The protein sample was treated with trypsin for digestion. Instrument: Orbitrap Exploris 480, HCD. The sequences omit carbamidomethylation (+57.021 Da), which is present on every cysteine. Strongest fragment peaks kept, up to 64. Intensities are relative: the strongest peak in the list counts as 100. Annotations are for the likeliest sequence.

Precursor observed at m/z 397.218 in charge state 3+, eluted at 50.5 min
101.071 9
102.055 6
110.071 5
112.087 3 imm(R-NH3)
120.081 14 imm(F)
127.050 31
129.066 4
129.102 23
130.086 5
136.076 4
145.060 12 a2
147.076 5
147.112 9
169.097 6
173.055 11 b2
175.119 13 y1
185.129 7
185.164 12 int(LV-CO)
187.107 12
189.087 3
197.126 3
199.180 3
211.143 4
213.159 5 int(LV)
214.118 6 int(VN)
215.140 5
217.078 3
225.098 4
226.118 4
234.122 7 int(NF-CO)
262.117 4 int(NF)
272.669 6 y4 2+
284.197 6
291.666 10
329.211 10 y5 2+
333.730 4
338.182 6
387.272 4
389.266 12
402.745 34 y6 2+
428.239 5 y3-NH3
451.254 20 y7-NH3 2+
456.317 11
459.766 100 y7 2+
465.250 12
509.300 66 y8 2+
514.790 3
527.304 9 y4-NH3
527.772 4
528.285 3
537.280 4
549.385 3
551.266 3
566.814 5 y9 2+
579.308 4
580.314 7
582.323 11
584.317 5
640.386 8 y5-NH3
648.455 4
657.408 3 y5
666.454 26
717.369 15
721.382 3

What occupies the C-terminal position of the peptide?
R, arginine.

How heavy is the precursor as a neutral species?
The expression (m/z − 1.00728) × 3 evaluates to 1188.632 Da.

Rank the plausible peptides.
GDVNFLVNRR, almost certain